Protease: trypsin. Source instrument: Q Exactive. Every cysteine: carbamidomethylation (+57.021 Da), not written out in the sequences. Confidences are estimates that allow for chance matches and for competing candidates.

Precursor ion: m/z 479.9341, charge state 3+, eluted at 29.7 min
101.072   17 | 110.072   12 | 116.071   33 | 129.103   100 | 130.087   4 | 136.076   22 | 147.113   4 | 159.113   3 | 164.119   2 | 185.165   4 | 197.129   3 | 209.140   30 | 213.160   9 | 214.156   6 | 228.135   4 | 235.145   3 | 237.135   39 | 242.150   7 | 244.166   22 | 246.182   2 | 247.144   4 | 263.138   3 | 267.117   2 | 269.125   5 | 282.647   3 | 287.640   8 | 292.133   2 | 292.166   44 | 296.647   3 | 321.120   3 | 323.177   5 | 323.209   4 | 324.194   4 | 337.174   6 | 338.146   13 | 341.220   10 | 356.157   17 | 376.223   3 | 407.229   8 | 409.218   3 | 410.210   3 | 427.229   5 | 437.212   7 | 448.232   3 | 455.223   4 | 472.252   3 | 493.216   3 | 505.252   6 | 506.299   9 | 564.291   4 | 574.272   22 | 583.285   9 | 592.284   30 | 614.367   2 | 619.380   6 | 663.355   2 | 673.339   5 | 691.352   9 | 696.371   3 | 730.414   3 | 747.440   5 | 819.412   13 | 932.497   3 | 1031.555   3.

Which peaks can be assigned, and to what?
imm. Q: 101.07
imm. H: 110.07
y1: 116.07
imm. Y: 136.08
int(IV-CO): 185.17
int(VP): 197.13
a2: 209.14
int(IV): 213.16
int(QI-CO): 214.16
int(VQ): 228.14
int(VY-CO): 235.15
b2: 237.14
int(QI): 242.15
y2: 244.17
int(VY): 263.14
int(PGGG): 269.13
b7-H2O++: 287.64
int(YK): 292.17
b7++: 296.65
b8-H2O++: 337.17
int(VQI): 341.22
int(PGGGS): 356.16
int(IVY): 376.22
y3: 407.23
b9++: 410.21
b5: 448.23
int(PGGGSV): 455.22
b6: 505.25
y4: 506.30
a7: 564.29
b7-H2O: 574.27
b7: 592.28
y5: 619.38
a8: 663.36
b8-H2O: 673.34
b8: 691.35
y6-NH3: 730.41
y6: 747.44
b9: 819.41
b10: 932.50
b11: 1031.56

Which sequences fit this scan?
1. HVPGGGSVQIVYKP (prob. 0.99)

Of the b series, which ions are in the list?
b2, b5, b6, b7, b8, b9, b10 and b11.

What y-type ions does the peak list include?
y1, y2, y3, y4, y5 and y6.

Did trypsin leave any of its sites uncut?
Zero.